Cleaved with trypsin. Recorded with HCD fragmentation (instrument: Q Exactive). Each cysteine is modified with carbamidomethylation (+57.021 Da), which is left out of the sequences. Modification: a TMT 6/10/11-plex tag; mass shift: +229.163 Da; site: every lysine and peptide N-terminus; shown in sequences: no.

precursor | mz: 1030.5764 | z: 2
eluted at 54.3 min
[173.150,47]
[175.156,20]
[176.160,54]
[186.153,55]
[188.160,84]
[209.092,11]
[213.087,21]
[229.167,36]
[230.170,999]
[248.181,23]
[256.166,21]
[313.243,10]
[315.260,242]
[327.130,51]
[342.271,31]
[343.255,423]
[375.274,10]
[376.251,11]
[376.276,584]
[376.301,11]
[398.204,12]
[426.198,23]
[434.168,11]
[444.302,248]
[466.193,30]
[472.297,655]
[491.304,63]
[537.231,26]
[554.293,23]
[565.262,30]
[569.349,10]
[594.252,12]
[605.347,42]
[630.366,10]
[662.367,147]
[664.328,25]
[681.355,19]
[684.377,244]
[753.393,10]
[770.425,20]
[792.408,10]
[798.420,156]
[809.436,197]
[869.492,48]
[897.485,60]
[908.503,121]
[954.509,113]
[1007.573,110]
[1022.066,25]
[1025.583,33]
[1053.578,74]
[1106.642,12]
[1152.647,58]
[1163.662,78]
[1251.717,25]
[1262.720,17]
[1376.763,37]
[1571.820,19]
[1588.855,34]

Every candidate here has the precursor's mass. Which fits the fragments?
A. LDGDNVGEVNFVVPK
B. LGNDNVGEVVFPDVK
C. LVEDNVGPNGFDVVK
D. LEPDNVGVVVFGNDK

Option D. In terms of matched b and y ions, the counts are 2 for A, 2 for B, 4 for C and 22 for D.

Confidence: very high
Ions assigned: int PD (213.087), intact tag (230.170), int VGV (256.166), a1 (315.260), int PDN (327.130), b1 (343.255), y1 (376.276), int PDNV (426.198), int FGND (434.168), a2 (444.302), b2 (472.297), y2 (491.304), b3 (569.349), y3 (605.347), y4 (662.367), b4 (684.377), a5 (770.425), y5-NH3 (792.408), b5 (798.420), y5 (809.436), a6 (869.492), b6 (897.485), y6 (908.503), b7 (954.509), y7 (1007.573), precursor-NH3^2 (1022.066), a8 (1025.583), b8 (1053.578), y8 (1106.642), b9 (1152.647), y9 (1163.662), b10 (1251.717), y10 (1262.720), y11 (1376.763), y13-NH3 (1571.820), y13 (1588.855)